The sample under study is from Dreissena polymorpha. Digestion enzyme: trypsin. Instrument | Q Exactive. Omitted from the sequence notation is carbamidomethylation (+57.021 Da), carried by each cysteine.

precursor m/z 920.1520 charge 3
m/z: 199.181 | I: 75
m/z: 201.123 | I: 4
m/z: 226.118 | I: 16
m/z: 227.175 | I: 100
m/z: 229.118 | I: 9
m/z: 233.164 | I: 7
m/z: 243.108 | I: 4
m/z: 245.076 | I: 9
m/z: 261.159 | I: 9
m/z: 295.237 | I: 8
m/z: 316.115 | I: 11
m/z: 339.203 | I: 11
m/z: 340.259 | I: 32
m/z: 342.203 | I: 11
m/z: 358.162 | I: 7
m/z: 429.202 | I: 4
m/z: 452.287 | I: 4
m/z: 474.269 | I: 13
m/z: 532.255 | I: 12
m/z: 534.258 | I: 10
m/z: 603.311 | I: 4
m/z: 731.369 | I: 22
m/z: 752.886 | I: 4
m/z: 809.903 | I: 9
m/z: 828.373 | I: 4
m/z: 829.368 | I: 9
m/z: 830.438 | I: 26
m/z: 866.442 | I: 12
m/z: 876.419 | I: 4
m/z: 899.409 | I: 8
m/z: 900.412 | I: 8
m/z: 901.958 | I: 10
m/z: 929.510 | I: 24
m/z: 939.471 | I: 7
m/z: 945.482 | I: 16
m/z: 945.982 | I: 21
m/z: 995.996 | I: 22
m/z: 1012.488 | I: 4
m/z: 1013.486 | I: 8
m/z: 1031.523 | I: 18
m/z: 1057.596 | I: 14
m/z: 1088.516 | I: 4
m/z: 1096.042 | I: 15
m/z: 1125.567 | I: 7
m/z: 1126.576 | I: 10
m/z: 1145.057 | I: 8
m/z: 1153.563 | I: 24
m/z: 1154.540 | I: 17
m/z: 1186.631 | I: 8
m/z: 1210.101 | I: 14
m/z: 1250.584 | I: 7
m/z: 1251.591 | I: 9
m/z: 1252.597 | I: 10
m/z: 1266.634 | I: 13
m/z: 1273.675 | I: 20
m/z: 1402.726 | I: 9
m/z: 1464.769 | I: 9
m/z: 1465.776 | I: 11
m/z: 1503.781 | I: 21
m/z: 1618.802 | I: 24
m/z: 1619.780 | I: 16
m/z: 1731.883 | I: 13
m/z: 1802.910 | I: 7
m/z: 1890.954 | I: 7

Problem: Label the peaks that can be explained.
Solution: y4 474.269; y5 603.311; y6 731.369; y7 830.438; y8 929.510; y9 1057.596; y10 1186.631; y11 1273.675; y12 1402.726; y13 1503.781; y14 1618.802; y14++ 809.903; y15 1731.883; y15++ 866.442; y16 1802.910; y16++ 901.958; y17++ 945.482; y18++ 995.996; y19++ 1031.523; y20++ 1096.042; y21++ 1153.563; y22++ 1210.101; y23++ 1266.634; b2 227.175; b3 340.259; y21-NH3++ 1145.057; a2 199.181; LD-CO internal 201.123; LD internal 229.118; DE internal 245.076; DEA internal 316.115; LLD internal 342.203; LDE internal 358.162; LDEA internal 429.202; y17++ isotope 945.982

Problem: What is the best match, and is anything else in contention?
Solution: ILLLDEATSALDTESEKVVQEALDR
Confidence: 99%

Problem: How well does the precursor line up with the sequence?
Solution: The calculated m/z equals 920.1501; accordingly, the error equals +2.1 ppm.

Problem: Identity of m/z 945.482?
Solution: The peak at m/z 945.482 is the ion y17++, which here means the last 17 residues (SALDTESEKVVQEALDR), charge 2+.